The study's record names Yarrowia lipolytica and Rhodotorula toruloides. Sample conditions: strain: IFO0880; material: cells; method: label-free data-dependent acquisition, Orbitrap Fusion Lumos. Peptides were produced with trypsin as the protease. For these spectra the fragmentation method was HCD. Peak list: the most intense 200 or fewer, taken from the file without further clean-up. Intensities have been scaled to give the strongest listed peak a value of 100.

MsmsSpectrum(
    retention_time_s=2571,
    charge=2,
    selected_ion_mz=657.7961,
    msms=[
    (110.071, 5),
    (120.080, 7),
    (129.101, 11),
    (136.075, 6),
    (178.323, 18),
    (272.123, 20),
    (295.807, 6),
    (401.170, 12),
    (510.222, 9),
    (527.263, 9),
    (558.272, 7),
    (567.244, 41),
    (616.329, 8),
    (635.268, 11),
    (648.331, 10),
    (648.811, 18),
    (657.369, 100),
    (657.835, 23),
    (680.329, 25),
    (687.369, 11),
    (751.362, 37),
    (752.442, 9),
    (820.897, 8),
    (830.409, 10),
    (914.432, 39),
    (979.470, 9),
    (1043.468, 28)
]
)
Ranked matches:
#1 N[Deamidated]GVEYALGTM[Oxidation]DK (98%)
Molecular formula: C55H87N13O22S
Calculated monoisotopic mass: 1313.5809 Da
Mass error: -2.5 ppm
Explained intensity: 54%
Bonds covered: 6 of 11
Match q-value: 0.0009
Observed mass: 1313.578 Da
Residues whose order the peaks leave open: N1-V3, T9-K12
Peak identities:
mz,ion
129.101,y1-H2O
136.075,imm Y
272.123,b3
401.170,b4
510.222,y4
567.244,y5
616.329,y6-CH4SO
635.268,b6
680.329,y6
687.369,y7-CH4SO
751.362,y7
914.432,y8
979.470,y9-CH4SO
1043.468,y9